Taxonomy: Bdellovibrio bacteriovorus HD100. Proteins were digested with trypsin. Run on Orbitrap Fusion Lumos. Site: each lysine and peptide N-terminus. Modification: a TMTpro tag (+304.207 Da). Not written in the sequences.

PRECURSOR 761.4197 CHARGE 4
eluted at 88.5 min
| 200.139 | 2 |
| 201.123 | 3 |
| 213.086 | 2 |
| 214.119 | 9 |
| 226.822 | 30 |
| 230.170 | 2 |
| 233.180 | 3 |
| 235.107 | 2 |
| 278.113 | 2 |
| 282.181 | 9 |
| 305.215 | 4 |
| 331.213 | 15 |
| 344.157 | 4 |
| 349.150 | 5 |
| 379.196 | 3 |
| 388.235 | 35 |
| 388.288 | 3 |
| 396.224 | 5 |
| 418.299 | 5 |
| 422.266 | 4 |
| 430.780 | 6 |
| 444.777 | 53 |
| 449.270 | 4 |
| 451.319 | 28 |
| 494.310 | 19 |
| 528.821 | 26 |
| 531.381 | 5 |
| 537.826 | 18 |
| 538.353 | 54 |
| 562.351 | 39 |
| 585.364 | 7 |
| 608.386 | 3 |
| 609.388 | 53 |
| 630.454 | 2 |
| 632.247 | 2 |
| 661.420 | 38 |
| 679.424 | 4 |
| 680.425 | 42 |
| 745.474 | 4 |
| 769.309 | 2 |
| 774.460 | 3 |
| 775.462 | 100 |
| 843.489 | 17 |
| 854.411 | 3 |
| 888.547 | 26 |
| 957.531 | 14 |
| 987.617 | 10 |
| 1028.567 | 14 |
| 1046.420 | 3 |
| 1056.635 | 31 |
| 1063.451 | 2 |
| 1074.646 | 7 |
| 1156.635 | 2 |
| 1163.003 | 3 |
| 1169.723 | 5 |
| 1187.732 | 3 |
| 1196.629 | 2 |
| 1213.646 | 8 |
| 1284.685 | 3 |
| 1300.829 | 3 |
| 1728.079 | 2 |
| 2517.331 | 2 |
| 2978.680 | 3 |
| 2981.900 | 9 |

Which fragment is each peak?
201.12 int. SI
214.12 int. VN
235.11 int. YA
278.11 int. NY
305.22 tag ion
344.16 int. TGNA
349.15 int. ANY
449.27 b2+
451.32 y1+
538.35 y2+
562.35 b3+
609.39 y3+
661.42 b4+
680.43 y4+
775.46 b5+
843.49 y5+
888.55 b6+
957.53 y6+
987.62 b7+
1028.57 y7+
1056.64 b8-H2O+
1074.65 b8+
1156.64 y8+
1169.72 b9-H2O+
1187.73 b9+
1196.63 y9-NH3+
1213.65 y9+
1284.69 y10+

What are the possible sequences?
GSIVNIVSIIGETGNAGQANYAASK
Chance of being right: 99%
Other contenders: none close

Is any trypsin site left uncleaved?
No.

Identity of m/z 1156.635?
What appears at m/z 1156.635 is y8+, namely the last 8 residues (QANYAASK), charge 1+.

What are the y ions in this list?
y1, y2, y3, y4, y5, y6, y7, y8, y9 and y10.

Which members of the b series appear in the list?
b2, b3, b4, b5, b6, b7, b8 and b9.